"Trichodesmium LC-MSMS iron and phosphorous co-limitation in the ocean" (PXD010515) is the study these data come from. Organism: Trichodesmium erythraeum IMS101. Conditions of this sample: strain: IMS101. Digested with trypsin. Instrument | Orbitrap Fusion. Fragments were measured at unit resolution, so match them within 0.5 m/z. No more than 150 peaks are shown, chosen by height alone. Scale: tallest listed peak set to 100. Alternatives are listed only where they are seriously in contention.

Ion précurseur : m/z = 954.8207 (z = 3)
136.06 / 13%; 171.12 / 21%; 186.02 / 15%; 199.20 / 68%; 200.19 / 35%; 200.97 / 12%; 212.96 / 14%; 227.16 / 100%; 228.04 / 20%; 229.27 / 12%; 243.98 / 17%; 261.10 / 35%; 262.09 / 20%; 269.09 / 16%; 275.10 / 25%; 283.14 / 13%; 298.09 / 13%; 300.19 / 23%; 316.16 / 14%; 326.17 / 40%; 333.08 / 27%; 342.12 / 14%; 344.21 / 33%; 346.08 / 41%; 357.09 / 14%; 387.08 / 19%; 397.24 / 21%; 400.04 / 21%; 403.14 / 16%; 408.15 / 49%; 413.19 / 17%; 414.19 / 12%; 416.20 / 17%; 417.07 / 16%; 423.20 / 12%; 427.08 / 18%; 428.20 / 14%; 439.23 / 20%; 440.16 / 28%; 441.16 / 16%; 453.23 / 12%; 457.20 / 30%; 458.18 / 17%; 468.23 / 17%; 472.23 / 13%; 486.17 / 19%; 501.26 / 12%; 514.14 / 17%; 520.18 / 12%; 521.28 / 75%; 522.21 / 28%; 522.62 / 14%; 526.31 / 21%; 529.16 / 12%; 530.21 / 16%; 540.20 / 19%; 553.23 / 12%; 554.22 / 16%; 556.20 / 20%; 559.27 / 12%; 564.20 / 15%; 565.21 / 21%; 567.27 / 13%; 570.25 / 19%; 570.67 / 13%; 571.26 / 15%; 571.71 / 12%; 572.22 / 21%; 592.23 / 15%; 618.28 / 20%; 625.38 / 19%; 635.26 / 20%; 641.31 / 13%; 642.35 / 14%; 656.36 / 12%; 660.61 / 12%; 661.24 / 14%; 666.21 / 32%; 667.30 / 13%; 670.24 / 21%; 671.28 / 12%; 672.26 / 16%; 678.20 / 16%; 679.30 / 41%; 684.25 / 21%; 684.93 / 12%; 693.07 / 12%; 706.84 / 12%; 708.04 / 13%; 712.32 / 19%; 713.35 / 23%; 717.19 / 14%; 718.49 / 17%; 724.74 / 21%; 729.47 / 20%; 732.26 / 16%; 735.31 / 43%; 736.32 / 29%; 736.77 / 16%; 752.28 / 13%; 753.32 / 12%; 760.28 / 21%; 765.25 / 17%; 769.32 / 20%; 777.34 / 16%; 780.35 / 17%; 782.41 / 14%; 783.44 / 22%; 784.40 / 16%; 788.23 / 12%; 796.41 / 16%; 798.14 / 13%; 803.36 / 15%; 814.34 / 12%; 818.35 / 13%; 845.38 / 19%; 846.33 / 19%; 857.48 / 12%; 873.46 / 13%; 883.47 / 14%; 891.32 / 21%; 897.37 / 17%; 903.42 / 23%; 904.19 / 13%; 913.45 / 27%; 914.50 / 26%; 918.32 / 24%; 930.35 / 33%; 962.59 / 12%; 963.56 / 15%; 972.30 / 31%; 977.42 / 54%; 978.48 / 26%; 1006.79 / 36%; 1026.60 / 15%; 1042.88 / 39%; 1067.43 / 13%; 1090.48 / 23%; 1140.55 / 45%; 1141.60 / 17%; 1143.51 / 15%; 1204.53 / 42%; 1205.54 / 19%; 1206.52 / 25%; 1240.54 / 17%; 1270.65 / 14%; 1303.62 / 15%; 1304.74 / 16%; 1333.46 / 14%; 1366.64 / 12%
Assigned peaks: y2 (261.10), y3 (408.15), y4 (521.28), y6 (735.31), y8 (977.42), y9 (1090.48), y10 (1204.53), y11 (1303.62), b2 (227.16), b3 (326.17), b4 (397.24), b5 (526.31), b7 (712.32), b8 (783.44), b11 (1143.51), b15^2+ (780.35), y7-H2O (845.38), a2 (199.20), y4 isotope (522.21), y10 isotope (1205.54)
Likeliest peptide: IIVAEADAVNFAC[Carbamidomethyl]NAVNINQTIIM[Oxidation]NK 99%
PTMs: carbamidomethylation on C13 and oxidation on M24
Backbone bonds with an ion: 15 of 25
From protein: ornithine cyclodeaminase (Tery_4659, Q10VU6)
Protein positions: 206-231
Species: Trichodesmium erythraeum
Observed mass: 2861.440 Da
Order not fixed by the main ion series: A6-D7, V9-F11, A12-A15, N19-Q20, T21-I22, N25-K26